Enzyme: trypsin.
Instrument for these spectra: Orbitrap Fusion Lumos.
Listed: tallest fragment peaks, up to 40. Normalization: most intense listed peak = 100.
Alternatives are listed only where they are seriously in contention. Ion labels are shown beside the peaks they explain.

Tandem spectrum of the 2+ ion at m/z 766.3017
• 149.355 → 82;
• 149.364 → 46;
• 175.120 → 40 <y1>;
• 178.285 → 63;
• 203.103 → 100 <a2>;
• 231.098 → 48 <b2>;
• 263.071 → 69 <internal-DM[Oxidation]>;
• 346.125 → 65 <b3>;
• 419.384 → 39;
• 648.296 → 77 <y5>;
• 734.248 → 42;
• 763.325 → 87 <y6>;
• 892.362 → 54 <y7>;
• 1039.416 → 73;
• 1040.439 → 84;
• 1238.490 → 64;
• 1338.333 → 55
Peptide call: TEDM[Oxidation]FEDSQEER
Probability: 99%
Other contenders: nothing close
Molecular formula: C60H90N16O29S | Precursor mass error: +7.1 ppm | Intensity explained: 50% | Cleavages seen: 6 of 11 | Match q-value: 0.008 | Observed mass: 1530.589 Da | Order not fixed by the main ion series: T1-E2, M4-F5, S8-E11